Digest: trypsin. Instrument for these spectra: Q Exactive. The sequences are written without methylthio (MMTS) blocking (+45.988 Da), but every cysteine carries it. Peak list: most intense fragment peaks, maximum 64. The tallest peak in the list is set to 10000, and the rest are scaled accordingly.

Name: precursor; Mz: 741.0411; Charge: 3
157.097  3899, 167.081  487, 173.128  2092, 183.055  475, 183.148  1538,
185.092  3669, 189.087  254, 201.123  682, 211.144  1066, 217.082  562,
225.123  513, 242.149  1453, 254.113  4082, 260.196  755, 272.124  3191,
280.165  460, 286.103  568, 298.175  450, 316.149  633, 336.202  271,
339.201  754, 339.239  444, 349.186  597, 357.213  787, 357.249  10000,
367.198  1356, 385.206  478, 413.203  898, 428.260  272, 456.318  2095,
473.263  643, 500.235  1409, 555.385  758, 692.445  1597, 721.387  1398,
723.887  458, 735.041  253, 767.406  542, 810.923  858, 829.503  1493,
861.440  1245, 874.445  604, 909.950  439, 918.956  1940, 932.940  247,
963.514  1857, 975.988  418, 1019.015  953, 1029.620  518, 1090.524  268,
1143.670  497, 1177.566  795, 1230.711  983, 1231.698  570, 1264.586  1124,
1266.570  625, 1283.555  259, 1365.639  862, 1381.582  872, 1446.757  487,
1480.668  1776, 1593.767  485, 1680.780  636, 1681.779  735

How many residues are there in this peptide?
The peptide is 21 residues long.

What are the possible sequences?
SPSIDTSSSESNSLHHVVPIK, 99%

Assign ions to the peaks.
* 157.097 = a2
* 167.081 = b2-H2O
* 173.128 = internal SI-CO
* 183.148 = internal PI-CO
* 185.092 = b2
* 189.087 = internal TS
* 201.123 = internal SI
* 211.144 = internal PI
* 217.082 = internal DT
* 254.113 = b3-H2O
* 260.196 = y2
* 272.124 = b3
* 280.165 = internal PSI-H2O
* 298.175 = internal PSI
* 316.149 = internal SID
* 336.202 = internal HVV
* 339.239 = y3-H2O
* 357.213 = a4
* 357.249 = y3
* 367.198 = b4-H2O
* 385.206 = b4
* 413.203 = internal PSID
* 456.318 = y4
* 473.263 = internal HHVV
* 500.235 = b5
* 555.385 = y5
* 692.445 = y6
* 723.887 = y13++
* 735.041 = prec-H2O+++
* 767.406 = y14++
* 810.923 = y15++
* 829.503 = y7
* 861.440 = y16++
* 909.950 = y17-H2O++
* 918.956 = y17++
* 932.940 = b18++
* 1019.015 = y19++
* 1029.620 = y9
* 1143.670 = y10
* 1446.757 = y13

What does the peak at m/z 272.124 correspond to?
The peak at m/z 272.124 is assigned to b3, which represents the first 3 residues (SPS), charge 1+.

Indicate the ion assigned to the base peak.
The peak at m/z 357.249 is y3: the last 3 residues (PIK), charge 1+.

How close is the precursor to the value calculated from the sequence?
Calculation gives m/z 741.0414, hence an error of -0.3 ppm.